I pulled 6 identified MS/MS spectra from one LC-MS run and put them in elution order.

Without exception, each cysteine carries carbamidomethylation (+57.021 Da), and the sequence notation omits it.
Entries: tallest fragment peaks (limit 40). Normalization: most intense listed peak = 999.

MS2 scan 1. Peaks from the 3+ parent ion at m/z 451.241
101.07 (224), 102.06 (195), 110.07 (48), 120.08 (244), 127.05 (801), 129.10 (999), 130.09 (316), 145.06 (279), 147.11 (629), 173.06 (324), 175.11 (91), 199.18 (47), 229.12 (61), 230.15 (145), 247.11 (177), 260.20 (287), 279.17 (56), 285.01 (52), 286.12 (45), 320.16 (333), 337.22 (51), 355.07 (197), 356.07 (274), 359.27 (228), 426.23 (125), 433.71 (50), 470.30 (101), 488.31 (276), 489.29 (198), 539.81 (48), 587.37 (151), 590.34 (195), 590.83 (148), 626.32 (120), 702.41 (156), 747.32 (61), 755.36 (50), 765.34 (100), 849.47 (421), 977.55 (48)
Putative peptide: GDTTKFDVEVLK
ID confidence: 99%
Elemental formula: C60H98N14O21
Stretches of unproven order: G1-D2
Fragment assignments: immonium E (102.06), immonium F (120.08), y1-H2O (129.10), y1-NH3 (130.09), a2 (145.06), y1 (147.11), b2 (173.06), VE internal (229.12), TK internal (230.15), y2 (260.20), y3 (359.27), y4-H2O (470.30), y4 (488.31), y8 2+ (489.29), y9 2+ (539.81), y5 (587.37), y10 2+ (590.34), y6 (702.41), b7-H2O (747.32), b7 (765.34), y7 (849.47)

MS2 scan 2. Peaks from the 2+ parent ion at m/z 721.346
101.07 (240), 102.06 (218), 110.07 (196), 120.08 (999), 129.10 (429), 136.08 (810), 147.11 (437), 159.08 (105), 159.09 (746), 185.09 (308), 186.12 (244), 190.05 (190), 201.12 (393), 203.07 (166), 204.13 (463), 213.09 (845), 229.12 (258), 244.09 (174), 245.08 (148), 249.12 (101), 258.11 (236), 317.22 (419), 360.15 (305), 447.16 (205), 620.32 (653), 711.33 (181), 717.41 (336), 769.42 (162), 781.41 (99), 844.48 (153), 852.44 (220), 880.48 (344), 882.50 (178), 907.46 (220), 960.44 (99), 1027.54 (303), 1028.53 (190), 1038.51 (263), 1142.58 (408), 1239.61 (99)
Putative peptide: SDPDFYSEAILGK
ID confidence: 99%
Elemental formula: C65H96N14O23
Stretches of unproven order: S1-D2, S7-I10
Fragment assignments: immonium E (102.06), immonium F (120.08), y1-H2O (129.10), immonium Y (136.08), y1 (147.11), DP-CO internal (185.09), y2-H2O (186.12), b2 (203.07), y2 (204.13), DP internal (213.09), y3 (317.22), PDF internal (360.15), y11 2+ (620.32), y7 (717.41), y8 (880.48), y9 (1027.54), y10 (1142.58)

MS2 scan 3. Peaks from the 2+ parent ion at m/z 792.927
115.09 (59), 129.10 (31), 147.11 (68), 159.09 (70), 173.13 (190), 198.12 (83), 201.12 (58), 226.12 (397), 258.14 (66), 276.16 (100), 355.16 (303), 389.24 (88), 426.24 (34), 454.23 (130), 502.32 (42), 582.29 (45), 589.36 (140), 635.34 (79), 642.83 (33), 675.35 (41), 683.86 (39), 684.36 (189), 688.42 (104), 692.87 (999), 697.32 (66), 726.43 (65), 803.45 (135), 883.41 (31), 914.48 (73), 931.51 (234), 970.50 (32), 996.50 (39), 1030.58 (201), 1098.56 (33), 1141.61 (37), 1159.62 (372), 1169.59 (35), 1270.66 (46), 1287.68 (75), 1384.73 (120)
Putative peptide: SLPQEVQDVSLLEK
ID confidence: 99%
Elemental formula: C69H117N17O25
Stretches of unproven order: S1-L2
Fragment assignments: y1-H2O (129.10), y1 (147.11), a2 (173.13), PQ-CO internal (198.12), b2 (201.12), PQ internal (226.12), y2-H2O (258.14), y2 (276.16), PQE internal (355.16), y3 (389.24), b4 (426.24), PQEV internal (454.23), y4 (502.32), PQEVQ internal (582.29), y5 (589.36), y11-H2O 2+ (635.34), y12-H2O 2+ (683.86), y12-NH3 2+ (684.36), y6 (688.42), y12 2+ (692.87), PQEVQD internal (697.32), y7 (803.45), y8-NH3 (914.48), y8 (931.51), b9 (996.50), y9 (1030.58), y10-H2O (1141.61), y10 (1159.62), y11-NH3 (1270.66), y11 (1287.68), y12 (1384.73)

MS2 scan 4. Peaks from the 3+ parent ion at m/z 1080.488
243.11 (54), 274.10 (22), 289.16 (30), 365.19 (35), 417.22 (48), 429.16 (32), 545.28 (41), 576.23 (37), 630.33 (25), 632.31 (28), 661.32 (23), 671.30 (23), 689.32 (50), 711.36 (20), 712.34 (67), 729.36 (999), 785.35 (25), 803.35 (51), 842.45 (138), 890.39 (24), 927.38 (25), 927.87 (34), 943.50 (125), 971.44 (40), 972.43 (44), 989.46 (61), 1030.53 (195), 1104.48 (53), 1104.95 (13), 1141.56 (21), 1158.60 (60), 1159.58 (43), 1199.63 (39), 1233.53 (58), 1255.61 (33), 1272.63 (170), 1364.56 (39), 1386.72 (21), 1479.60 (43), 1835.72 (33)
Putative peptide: TPDDFLNSVDEMDTGDTINQSTLPSQQNR selected as M+1
ID confidence: 90%
Elemental formula: C132H208N38O55S
Stretches of unproven order: T1-D4, T14-I18, N28-R29
Fragment assignments: NQ internal (243.11), DTG internal (274.10), y2 (289.16), y6 2+ (365.19), y3 (417.22), b4 (429.16), y4 (545.28), b5 (576.23), y5 (632.31), a6 (661.32), b6-H2O (671.30), b6 (689.32), y6-H2O (711.36), y6-NH3 (712.34), y6 (729.36), b7-H2O (785.35), b7 (803.35), y7 (842.45), b8 (890.39), y8 (943.50), b9-H2O (971.44), b9-NH3 (972.43), b9 (989.46), y9 (1030.53), b10 (1104.48), y10-NH3 (1141.56), y10 (1158.60), b11 (1233.53), y11-NH3 (1255.61), y11 (1272.63), b12 (1364.56), b13 (1479.60), b17-H2O (1835.72)

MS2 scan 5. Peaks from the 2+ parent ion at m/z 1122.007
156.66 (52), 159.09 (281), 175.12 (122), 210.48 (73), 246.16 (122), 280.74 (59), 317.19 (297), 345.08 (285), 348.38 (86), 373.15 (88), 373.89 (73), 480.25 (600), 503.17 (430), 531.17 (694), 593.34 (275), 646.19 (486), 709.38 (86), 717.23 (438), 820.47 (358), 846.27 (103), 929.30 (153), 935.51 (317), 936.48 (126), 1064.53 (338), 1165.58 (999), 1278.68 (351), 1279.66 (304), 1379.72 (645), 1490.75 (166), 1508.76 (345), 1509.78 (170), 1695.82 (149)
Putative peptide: CSNWDAETLTEDQVIYAAR selected as M+1
ID confidence: 90%
Elemental formula: C95H144N26O35S
Stretches of unproven order: C1-A6, Q13-V14
Fragment assignments: immonium W (159.09), y1 (175.12), y2 (246.16), y3 (317.19), b3-NH3 (345.08), WDA internal (373.15), y4 (480.25), b4-NH3 (531.17), y5 (593.34), b5-NH3 (646.19), b6-NH3 (717.23), y7 (820.47), b7-NH3 (846.27), y8 (935.51), y9 (1064.53), y10 (1165.58), y11 (1278.68), y12 (1379.72), y13-H2O (1490.75), y13 (1508.76)

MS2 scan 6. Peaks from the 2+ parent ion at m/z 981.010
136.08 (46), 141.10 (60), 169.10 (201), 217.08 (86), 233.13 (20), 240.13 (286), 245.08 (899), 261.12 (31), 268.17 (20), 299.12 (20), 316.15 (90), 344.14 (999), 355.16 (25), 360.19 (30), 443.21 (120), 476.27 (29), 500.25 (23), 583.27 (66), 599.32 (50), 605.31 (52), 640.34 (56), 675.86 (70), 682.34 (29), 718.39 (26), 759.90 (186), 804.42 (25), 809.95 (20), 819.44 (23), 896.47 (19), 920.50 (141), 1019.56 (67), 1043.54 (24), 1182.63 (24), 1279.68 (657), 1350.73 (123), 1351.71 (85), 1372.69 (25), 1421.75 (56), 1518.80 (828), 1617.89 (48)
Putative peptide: DEVVPAAPYVTTLETLDK
ID confidence: 99%
Elemental formula: C88H141N19O31
Stretches of unproven order: D1-E2, T15-K18
Fragment assignments: immonium Y (136.08), PA-CO internal (141.10), PA internal (169.10), a2 (217.08), PY-CO internal (233.13), PAA internal (240.13), b2 (245.08), PY internal (261.12), VPA internal (268.17), a3 (316.15), b3 (344.14), PYV internal (360.19), b4 (443.21), y4 (476.27), PAAPY internal (500.25), PAAPYV internal (599.32), y5 (605.31), y11 2+ (640.34), y12 2+ (675.86), b7 (682.34), y6 (718.39), y14 2+ (759.90), y7 (819.44), y8 (920.50), y9 (1019.56), y10 (1182.63), y11 (1279.68), y12 (1350.73), y13 (1421.75), y14 (1518.80)

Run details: The sample analysed here came from Homo sapiens. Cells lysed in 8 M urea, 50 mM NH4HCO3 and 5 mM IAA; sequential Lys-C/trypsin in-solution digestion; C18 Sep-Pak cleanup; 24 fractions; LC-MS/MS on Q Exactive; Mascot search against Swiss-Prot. The sample: run type: fraction series; strain: Hep3B; material: cells; health: hepatocellular carcinoma; method: Q Exactive, data-dependent LC-MS/MS; fraction: fraction 1. Fragmentation | HCD.